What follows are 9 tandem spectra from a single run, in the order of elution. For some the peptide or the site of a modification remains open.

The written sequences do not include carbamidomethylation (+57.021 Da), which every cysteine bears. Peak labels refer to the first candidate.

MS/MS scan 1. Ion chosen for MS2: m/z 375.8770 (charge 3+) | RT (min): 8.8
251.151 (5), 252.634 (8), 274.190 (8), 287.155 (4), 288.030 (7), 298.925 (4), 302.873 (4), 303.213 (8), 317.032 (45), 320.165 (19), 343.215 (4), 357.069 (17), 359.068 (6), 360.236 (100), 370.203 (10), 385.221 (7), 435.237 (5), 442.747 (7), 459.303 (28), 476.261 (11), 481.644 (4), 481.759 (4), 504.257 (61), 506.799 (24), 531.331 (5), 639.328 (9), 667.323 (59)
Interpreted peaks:
mz,ion
303.213,y2
360.236,y3
459.303,y4
504.257,b4
252.634,b4^2+
667.323,b5
476.261,b8^2+
343.215,y3-17
287.155,b2-17
639.328,a5
370.203,p-17^3+
Top hit: FRAEYVGKR, very strong, 99%
Chemical formula: C51H80N16O13
Precursor mass error: +0.1 ppm
Bonds covered: 5 of 8
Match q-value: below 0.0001
From protein: Methionine synthase (metH, Q1DAW7)
Location: 1086-1094
Protein's organism: Myxococcus xanthus

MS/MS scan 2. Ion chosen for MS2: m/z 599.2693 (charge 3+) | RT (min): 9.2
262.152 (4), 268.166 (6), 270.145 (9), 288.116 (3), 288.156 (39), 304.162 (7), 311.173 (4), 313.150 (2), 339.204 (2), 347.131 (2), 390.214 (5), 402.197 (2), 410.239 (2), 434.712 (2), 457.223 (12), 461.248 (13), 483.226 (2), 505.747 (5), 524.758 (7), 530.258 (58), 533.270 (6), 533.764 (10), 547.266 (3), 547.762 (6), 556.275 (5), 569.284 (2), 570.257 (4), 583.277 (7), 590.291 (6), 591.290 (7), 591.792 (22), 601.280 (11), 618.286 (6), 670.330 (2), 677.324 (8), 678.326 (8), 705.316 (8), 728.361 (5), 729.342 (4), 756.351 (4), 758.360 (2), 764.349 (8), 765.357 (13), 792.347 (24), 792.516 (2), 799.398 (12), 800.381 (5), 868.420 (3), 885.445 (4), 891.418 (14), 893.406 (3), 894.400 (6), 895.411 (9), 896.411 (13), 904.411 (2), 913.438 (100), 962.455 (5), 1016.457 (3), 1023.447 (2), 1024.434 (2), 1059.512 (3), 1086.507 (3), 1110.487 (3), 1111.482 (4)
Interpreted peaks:
mz,ion
262.152,y2
390.214,y3
461.248,y4
590.291,y5
677.324,y6
764.349,y7
893.406,y8
483.226,b6-18
570.257,b7-18
756.351,b9-18
Top hit: VAGEGSSVSEESSEAQSR, strong, 90%
Chemical formula: C69H114N22O34
Precursor mass error: -0.4 ppm
Bonds covered: 7 of 17
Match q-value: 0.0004
From protein: Protein phosphatase/cyclic nucleotide-binding domain protein (MXAN_4398, Q1D452)
Location: 252-269
Protein's organism: Myxococcus xanthus

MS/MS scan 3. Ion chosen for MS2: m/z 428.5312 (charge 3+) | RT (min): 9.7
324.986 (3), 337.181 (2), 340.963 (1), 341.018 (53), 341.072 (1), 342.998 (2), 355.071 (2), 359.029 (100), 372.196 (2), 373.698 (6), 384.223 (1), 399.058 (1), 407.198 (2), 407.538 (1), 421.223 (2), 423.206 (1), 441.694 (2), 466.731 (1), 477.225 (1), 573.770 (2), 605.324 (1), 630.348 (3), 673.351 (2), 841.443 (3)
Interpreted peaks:
mz,ion
373.698,y6^2+
466.731,y8^2+
407.198,p-64^3+
Top hit: M(+15.99)GFADTRNEAR, weak, 60%

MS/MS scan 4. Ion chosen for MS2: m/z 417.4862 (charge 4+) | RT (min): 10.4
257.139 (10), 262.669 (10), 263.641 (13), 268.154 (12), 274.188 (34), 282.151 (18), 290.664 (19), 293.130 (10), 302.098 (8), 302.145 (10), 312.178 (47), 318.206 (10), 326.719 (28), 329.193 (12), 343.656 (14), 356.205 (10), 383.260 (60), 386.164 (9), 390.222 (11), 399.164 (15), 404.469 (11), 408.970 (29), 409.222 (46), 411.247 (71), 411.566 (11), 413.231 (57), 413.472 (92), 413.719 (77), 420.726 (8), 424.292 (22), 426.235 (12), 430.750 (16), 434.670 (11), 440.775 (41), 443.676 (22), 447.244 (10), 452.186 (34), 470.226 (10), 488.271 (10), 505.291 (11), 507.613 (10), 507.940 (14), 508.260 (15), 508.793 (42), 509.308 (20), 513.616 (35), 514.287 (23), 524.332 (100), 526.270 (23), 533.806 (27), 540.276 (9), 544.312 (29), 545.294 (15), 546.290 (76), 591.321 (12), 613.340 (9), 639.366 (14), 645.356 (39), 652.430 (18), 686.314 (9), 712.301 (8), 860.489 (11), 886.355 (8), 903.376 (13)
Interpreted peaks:
mz,ion
546.290,y4
645.356,y5
860.489,y7
430.750,y7^2+
508.793,y9^2+
544.312,y10^2+
513.616,y14^3+
290.664,b5^2+
426.235,b4-17
282.151,b5-17^2+
413.231,p-17^4+
Top hit: KSLNHAGVSKVEIER, strong, 90%
Chemical formula: C71H123N23O23
Precursor mass error: -0.3 ppm
Bonds covered: 6 of 14
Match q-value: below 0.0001
From protein: Small ribosomal subunit protein uS3 (rpsC, Q1D769)
Location: 44-58
Protein's organism: Myxococcus xanthus

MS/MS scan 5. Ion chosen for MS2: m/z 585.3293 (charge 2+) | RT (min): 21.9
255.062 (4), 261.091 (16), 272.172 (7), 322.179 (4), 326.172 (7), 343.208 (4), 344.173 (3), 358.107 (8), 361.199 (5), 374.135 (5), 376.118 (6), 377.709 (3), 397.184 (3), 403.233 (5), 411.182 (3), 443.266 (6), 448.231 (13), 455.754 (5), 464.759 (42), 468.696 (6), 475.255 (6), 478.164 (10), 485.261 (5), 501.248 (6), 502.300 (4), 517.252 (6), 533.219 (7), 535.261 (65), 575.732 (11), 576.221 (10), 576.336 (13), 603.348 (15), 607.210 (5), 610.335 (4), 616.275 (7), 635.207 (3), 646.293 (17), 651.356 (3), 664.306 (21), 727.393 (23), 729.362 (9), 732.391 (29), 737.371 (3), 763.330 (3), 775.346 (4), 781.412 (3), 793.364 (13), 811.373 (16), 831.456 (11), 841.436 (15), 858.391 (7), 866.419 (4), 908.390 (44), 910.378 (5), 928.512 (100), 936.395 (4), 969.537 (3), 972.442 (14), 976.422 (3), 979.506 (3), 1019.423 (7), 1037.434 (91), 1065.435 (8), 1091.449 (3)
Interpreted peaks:
mz,ion
403.233,y3
502.300,y4
603.348,y5
732.391,y6
831.456,y7
928.512,y8
464.759,y8^2+
455.754,y8-18^2+
322.179,b3-17
326.172,int. PVE
Top hit: QLPVETVVER, very strong, 99%
Chemical formula: C51H88N14O17
Precursor mass error: -1.0 ppm
Bonds covered: 6 of 9
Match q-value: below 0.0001
From protein: Glutamate--tRNA ligase (gltX, Q1D8Y1)
Location: 327-336
Protein's organism: Myxococcus xanthus

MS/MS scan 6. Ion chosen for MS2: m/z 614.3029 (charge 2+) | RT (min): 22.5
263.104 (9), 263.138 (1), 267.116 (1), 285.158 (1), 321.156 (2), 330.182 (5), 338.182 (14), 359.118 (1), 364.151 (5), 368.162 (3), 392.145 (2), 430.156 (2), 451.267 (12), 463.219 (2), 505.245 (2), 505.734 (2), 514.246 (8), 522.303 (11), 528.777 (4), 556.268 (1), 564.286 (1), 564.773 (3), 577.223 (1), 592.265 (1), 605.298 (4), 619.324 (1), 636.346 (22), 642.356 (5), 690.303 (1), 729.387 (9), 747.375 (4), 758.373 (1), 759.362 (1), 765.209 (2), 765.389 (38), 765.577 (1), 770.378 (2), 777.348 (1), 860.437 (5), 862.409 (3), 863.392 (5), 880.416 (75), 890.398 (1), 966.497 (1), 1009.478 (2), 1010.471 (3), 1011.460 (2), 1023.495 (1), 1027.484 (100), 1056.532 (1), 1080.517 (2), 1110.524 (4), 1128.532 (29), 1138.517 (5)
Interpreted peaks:
mz,ion
338.182,y2
451.267,y3
522.303,y4
636.346,y5
765.389,y6
880.416,y7
1027.484,y8
514.246,y8^2+
1128.532,y9
564.773,y9^2+
463.219,b4
592.265,b5
777.348,b7
321.156,y2-17
619.324,y5-17
747.375,y6-18
862.409,y7-18
863.392,y7-17
1009.478,y8-18
505.245,y8-18^2+
505.734,y8-17^2+
1110.524,y9-18
330.182,b3-18
605.298,p-18^2+
263.104,int. FD
359.118,int. DEN
364.151,int. TFD
392.145,int. FDE
430.156,int. DENA
Top hit: VTFDENALYR, very strong, 99%
Chemical formula: C55H82N14O18
Precursor mass error: -1.6 ppm
Bonds covered: 8 of 9
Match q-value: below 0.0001
From protein: Succinate--CoA ligase [ADP-forming] subunit beta (sucC, Q1D6I9)
Location: 216-225
Protein's organism: Myxococcus xanthus
Likely also present: FGYMSPEQIR (2+), giving b3 368.162, y5 642.356, y6 729.387, y8 1023.495, y9 1080.517

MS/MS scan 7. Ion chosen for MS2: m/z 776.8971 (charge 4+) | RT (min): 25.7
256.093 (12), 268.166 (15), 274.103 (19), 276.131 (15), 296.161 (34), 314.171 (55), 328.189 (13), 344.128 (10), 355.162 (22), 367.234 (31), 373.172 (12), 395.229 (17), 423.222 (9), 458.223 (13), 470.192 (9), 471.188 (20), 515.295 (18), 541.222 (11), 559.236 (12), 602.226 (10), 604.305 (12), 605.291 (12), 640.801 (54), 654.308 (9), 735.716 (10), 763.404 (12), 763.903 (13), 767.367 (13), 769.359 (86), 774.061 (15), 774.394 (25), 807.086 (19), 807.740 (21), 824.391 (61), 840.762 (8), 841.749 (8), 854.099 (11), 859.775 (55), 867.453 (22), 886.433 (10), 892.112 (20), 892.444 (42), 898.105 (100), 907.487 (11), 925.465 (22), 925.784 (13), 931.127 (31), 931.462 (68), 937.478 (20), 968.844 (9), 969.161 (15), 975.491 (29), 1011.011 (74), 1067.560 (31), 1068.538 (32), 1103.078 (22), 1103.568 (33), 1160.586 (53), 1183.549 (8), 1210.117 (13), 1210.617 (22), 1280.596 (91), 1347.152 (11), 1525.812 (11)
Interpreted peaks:
mz,ion
423.222,y3
907.487,y7
1525.812,y13
763.404,y13^2+
867.453,y15^2+
975.491,y17^2+
1011.011,y18^2+
1067.560,y19^2+
1103.078,y20^2+
735.716,y20^3+
1160.586,y21^2+
774.061,y21^3+
1210.117,y22^2+
807.086,y22^3+
840.762,y23^3+
859.775,y24^3+
898.105,y25^3+
931.127,y26^3+
968.844,y27^3+
314.171,b3
605.291,b18^3+
296.161,b3-18
395.229,b4-18
256.093,int. DGT-18
274.103,int. DGT
328.189,int. LVD
373.172,int. VDGT
763.903,y13^2+ 13C
774.394,y21^3+ 13C
931.462,y26^3+ 13C
1210.617,y22^2+ 13C
Top hit: EALVDGTVDAIATDHAPHGVLDKQVEFEK, very strong, 99%
Chemical formula: C136H214N36O47
Precursor mass error: +4.2 ppm
Bonds covered: 16 of 28
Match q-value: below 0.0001
From protein: Dihydroorotase (pyrC, Q1D6L8)
Location: 296-324
Protein's organism: Myxococcus xanthus

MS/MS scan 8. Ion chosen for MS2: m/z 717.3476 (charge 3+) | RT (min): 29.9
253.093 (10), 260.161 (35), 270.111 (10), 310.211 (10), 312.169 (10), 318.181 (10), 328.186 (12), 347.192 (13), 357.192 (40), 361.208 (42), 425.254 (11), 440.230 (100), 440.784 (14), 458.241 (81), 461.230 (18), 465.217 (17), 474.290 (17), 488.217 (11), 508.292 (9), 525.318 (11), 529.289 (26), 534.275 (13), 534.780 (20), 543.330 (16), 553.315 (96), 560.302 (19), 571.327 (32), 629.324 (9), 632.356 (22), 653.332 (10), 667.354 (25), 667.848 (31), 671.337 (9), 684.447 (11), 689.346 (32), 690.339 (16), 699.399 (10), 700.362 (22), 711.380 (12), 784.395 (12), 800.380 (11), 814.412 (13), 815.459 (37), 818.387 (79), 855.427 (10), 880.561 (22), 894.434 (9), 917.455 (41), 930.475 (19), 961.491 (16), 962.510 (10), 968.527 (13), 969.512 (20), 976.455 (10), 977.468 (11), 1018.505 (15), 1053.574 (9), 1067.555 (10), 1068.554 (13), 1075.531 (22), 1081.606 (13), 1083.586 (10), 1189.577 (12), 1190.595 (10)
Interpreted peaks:
mz,ion
347.192,y3
461.230,y4
560.302,y5
689.346,y6
818.387,y7
917.455,y8
1018.505,y9
1189.577,y11
328.186,b3
629.324,b6
700.362,b7
814.412,b8
961.491,b9
1075.531,b10
671.337,y6-18
800.380,y7-18
Top hit: VIDGPFANFNGTVEEVNAEK, strong, 90%
Chemical formula: C95H144N24O33
Precursor mass error: -5.5 ppm
Bonds covered: 13 of 19
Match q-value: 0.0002
From protein: Transcription termination/antitermination protein NusG (nusG, Q1D7U8)
Location: 133-152
Protein's organism: Myxococcus xanthus

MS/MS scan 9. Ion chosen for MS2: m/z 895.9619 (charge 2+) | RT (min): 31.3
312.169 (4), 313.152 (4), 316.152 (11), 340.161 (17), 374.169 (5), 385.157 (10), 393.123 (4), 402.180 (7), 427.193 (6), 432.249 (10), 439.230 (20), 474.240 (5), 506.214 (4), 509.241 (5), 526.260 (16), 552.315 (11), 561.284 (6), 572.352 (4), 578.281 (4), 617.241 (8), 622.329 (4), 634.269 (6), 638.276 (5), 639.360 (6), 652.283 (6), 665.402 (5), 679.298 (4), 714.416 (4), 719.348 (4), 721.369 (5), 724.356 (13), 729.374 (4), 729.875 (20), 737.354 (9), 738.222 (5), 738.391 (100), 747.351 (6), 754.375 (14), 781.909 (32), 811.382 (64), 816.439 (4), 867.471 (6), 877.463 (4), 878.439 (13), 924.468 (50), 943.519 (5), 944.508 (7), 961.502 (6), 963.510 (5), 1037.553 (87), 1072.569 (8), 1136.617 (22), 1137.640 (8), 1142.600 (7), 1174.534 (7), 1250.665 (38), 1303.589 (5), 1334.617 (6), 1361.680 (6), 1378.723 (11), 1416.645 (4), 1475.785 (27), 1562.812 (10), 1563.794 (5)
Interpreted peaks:
mz,ion
432.249,y4
561.284,y5
724.356,y6
811.382,y7
924.468,y8
1037.553,y9
1136.617,y10
1250.665,y11
1378.723,y12
1475.785,y13
738.391,y13^2+
1562.812,y14
781.909,y14^2+
316.152,b3
754.375,b7
729.875,y13-17^2+
638.276,b6-17
737.354,b7-17
963.510,b9-17
313.152,int. SPQ
340.161,int. PQN
427.193,int. SPQN
439.230,int. PQNV
552.315,int. PQNVL
665.402,int. PQNVLI
Top hit: DISPQNVLISYEGEVK, very strong, 99%
Chemical formula: C79H127N19O28
Precursor mass error: -0.3 ppm
Bonds covered: 11 of 15
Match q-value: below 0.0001
From protein: Serine/threonine protein kinase (MXAN_5696, Q1D0I9)
Location: 154-169
Protein's organism: Myxococcus xanthus

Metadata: In terms of species, the sample is from Myxococcus xanthus DK 1622. Sample conditions: strain: DK1622 background; material: cells. Proteins were cut into peptides with trypsin. The instrument in this experiment was Orbitrap Exploris 480; ions were fragmented by HCD.